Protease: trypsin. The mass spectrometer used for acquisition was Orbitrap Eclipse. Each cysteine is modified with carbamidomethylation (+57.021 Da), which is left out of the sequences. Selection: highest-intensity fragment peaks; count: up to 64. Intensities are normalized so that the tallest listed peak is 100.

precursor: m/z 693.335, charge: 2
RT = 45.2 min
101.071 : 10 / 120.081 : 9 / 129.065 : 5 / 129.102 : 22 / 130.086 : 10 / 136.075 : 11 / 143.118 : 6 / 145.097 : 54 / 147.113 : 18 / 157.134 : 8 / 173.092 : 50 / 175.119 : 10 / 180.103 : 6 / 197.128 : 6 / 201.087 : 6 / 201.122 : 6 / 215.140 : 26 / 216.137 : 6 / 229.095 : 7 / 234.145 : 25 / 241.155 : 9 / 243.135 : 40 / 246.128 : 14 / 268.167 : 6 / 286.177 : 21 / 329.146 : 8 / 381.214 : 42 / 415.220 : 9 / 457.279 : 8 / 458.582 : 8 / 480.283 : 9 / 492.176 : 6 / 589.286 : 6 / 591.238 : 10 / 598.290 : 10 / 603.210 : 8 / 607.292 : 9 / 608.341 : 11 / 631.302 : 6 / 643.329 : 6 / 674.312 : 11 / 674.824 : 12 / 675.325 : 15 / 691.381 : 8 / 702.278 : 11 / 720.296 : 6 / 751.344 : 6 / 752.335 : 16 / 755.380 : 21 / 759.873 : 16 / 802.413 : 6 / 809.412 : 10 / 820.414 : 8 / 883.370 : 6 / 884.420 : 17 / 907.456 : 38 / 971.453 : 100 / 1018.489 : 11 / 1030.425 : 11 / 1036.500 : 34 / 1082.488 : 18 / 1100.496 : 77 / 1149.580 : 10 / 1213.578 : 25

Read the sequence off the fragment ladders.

The 2+ precursor at m/z 693.335 corresponds to a neutral mass of 1384.655 Da.

y series (read from the C-terminus; start 19.018, water plus a proton):
y1 147.113: +128.095 = K
y2 234.145: +87.032 = S
y3 381.214: +147.069 = F
y4 480.283: +99.069 = V
y5 608.341: +128.058 = Q
y6 755.380: +147.039 = M(+15.99)
y7 884.420: +129.040 = E
y8 971.453: +87.033 = S
y9 1100.496: +129.043 = E
y10 1213.578: +113.082 = L/I
Spacing between the final y ion and MH+: 172.08 = a gap consistent with A + T

The b-ion series, read from the N-terminus, with a start of 1.007 (one proton):
b2 173.092: +172.085 = a gap consistent with A + T
b3 286.177: +113.085 = L/I
b4 415.220: +129.043 = E

Reading, N- to C-terminus: <gap 172.085>LESEM(+15.99)QVFSK (unresolved stretches are given as masses). Each L may be isoleucine.

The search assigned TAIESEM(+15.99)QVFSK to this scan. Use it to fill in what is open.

TA accounts for the 172.085 gap (calc. 172.085).
Total: 1384.654 Da calculated, 1384.655 Da from the precursor.

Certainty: 99%
Interpreted peaks: 147.113 y1; 234.145 y2; 381.214 y3; 480.283 y4; 608.341 y5; 755.380 y6; 884.420 y7; 971.453 y8; 1100.496 y9; 1213.578 y10; 607.292 y10(2+); 173.092 b2; 286.177 b3; 415.220 b4; 129.102 y1-H2O; 130.086 y1-NH3; 216.137 y2-H2O; 691.381 y6-CH4SO; 907.456 y8-CH4SO; 1036.500 y9-CH4SO; 1082.488 y9-H2O; 1149.580 y10-CH4SO; 598.290 y10-H2O(2+); 268.167 b3-H2O; 145.097 a2; 215.140 int(IE-CO); 243.135 int(IE); 492.176 int(SEM(+15.99)Q); 101.071 Imm-Q; 120.081 Imm-F